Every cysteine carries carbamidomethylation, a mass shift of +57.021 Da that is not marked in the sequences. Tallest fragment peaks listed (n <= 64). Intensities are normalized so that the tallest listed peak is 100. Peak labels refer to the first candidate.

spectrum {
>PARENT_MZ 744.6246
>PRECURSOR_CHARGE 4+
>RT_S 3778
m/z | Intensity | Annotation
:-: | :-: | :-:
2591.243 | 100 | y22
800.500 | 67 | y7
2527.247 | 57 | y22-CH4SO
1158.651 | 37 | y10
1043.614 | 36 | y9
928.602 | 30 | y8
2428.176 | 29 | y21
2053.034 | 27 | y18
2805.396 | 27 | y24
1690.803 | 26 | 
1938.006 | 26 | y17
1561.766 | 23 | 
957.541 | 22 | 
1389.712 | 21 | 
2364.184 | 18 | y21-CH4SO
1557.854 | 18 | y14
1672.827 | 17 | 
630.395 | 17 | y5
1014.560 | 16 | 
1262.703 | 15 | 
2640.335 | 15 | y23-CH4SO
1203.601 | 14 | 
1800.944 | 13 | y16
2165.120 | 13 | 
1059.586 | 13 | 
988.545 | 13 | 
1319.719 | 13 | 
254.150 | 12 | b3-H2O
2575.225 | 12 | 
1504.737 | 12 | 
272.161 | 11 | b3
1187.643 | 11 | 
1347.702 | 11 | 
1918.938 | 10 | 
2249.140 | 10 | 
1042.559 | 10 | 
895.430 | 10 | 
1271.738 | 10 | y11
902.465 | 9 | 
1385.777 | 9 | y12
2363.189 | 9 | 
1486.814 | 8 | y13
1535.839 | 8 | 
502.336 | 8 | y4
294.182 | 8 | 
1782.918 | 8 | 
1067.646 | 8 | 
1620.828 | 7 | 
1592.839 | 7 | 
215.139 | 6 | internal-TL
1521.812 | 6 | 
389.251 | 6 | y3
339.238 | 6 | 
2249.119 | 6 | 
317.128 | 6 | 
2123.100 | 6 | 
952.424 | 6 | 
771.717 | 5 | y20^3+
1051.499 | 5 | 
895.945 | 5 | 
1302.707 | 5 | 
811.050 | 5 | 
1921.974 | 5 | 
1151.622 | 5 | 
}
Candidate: VATLYDM[+15.9949]IDHQDATNLDDKGLQLTIR
Confidence: 0.99
Modified residues: oxidation on M7
Elemental formula: C127H207N35O45S
Calculated monoisotopic mass: 2974.4706 Da
Share of listed intensity explained: 58%
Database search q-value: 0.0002
Source protein: Thioredoxin peroxidase (PRX1, Q5A5A0)
Organism: Candida albicans
Measured neutral mass: 2974.469 Da
Order not fixed by the main ion series: V1-A2, M7-I8, Q11-D12, G20-L21, T24-R26

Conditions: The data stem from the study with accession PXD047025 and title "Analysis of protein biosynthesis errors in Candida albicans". The sample originates from Candida albicans. Experimental condition: strain: T0; genotype: wild type; material: cells; medium: YPD; time: exponential phase (OD 1.0-1.5). Digest: trypsin. What were the spectra measured on? Q Exactive.